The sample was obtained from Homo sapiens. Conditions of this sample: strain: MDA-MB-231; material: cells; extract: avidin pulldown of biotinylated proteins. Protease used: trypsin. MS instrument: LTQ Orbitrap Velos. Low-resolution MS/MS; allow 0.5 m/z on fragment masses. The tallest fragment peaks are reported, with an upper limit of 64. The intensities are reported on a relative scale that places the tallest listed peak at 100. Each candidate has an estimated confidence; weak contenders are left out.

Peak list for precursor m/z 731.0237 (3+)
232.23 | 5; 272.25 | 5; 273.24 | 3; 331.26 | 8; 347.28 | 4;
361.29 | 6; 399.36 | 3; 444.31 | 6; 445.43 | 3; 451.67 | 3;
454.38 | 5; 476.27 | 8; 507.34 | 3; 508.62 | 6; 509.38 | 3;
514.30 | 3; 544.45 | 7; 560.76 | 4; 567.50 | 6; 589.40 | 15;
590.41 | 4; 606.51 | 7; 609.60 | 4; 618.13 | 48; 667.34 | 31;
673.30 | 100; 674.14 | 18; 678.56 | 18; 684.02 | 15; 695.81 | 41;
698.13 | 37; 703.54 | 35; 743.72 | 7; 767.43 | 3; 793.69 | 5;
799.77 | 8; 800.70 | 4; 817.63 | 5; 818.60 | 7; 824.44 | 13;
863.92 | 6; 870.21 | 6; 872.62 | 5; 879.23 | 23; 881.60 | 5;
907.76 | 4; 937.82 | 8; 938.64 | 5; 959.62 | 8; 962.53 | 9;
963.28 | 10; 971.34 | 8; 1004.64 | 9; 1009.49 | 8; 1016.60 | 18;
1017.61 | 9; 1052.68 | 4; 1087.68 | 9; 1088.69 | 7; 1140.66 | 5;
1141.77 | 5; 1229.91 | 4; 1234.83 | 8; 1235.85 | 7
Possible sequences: {"HIQQVDC(+57.02)SGNDLEQLH(+57.02)IK": 0.70}
Measured neutral mass: 2190.049 Da
Interpreted peaks:
232.23 | 5 (?); 272.25 | 5 (?); 273.24 | 3 (?); 331.26 | 8 (?); 347.28 | 4 (?);
361.29 | 6 (?); 399.36 | 3 (?); 444.31 | 6 (?); 445.43 | 3 (?); 451.67 | 3 (?);
454.38 | 5 (y3+); 476.27 | 8 (?); 507.34 | 3 (b4+); 508.62 | 6 (?); 509.38 | 3 (?);
514.30 | 3 (?); 544.45 | 7 (?); 560.76 | 4 (?); 567.50 | 6 (y4+); 589.40 | 15 (b5-NH3+);
590.41 | 4 (b5-NH3+ isotope); 606.51 | 7 (b5+); 609.60 | 4 (?); 618.13 | 48 (?); 667.34 | 31 (?);
673.30 | 100 (?); 674.14 | 18 (?); 678.56 | 18 (y5-NH3+); 684.02 | 15 (?); 695.81 | 41 (y5+);
698.13 | 37 (?); 703.54 | 35 (b6-H2O+); 743.72 | 7 (?); 767.43 | 3 (?); 793.69 | 5 (y13++);
799.77 | 8 (?); 800.70 | 4 (?); 817.63 | 5 (?); 818.60 | 7 (?); 824.44 | 13 (y6+);
863.92 | 6 (?); 870.21 | 6 (?); 872.62 | 5 (?); 879.23 | 23 (?); 881.60 | 5 (b7+);
907.76 | 4 (?); 937.82 | 8 (y7+); 938.64 | 5 (y7+ isotope); 959.62 | 8 (?); 962.53 | 9 (?);
963.28 | 10 (?); 971.34 | 8 (y16++); 1004.64 | 9 (?); 1009.49 | 8 (?); 1016.60 | 18 (?);
1017.61 | 9 (?); 1052.68 | 4 (y8+); 1087.68 | 9 (?); 1088.69 | 7 (?); 1140.66 | 5 (?);
1141.77 | 5 (?); 1229.91 | 4 (?); 1234.83 | 8 (?); 1235.85 | 7 (?)